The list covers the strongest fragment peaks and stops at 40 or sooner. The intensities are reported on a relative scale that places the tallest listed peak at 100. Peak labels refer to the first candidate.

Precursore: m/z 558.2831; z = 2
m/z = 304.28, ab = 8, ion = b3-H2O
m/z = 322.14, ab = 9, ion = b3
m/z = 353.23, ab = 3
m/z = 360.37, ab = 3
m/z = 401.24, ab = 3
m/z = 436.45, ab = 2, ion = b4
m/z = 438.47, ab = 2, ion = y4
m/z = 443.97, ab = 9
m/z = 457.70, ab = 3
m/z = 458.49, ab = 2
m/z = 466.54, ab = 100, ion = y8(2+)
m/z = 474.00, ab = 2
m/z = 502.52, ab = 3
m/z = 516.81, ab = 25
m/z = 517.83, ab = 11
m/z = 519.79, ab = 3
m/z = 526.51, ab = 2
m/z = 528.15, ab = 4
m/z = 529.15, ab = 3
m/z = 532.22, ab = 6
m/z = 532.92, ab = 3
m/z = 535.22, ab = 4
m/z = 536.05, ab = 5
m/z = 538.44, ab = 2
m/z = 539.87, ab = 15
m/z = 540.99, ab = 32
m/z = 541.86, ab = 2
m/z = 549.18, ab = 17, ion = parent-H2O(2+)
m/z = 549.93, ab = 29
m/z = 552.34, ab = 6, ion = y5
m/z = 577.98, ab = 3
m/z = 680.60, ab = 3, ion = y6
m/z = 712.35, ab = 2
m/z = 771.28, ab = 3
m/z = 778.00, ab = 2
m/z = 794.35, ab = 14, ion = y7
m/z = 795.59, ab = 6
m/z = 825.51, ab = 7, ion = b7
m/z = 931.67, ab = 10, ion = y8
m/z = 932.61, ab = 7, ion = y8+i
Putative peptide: AIHNQNFSGK
Assignment confidence: 99%
Other possibilities: -
Formula: C48H74N16O15
Calculated monoisotopic mass: 1114.5520 Da
Precursor error: -0.3 ppm
Explained intensity: 49%
Bonds covered: 6 of 9
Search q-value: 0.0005
Stretches of unproven order: A1-I2, S8-K10

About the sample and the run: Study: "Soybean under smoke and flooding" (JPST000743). Sample conditions: organism: Glycine max. Proteins were cut into peptides with trypsin. Analysis was carried out on LTQ Orbitrap. MS2 resolution: low (0.5 m/z tolerance).